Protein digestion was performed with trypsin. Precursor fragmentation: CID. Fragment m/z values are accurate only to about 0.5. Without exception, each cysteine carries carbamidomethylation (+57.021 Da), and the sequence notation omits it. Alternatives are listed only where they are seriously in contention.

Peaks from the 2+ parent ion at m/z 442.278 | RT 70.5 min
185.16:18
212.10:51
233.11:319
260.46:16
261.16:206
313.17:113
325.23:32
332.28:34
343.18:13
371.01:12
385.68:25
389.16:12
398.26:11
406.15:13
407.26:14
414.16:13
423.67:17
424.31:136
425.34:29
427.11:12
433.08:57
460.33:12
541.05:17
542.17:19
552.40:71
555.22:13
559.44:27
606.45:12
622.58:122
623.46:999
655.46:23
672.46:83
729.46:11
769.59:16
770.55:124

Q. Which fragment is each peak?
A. [(212.10, "y2"), (233.11, "a2"), (261.16, "b2"), (325.23, "y3"), (332.28, "b3"), (385.68, "y7²⁺"), (424.31, "y4"), (425.34, "y4 isotope"), (460.33, "b4"), (552.40, "y5"), (559.44, "b5"), (623.46, "y6"), (655.46, "b6-NH3"), (672.46, "b6"), (770.55, "y7")]

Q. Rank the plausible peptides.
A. LFAQVLGK(+8.01) (prob. 99%)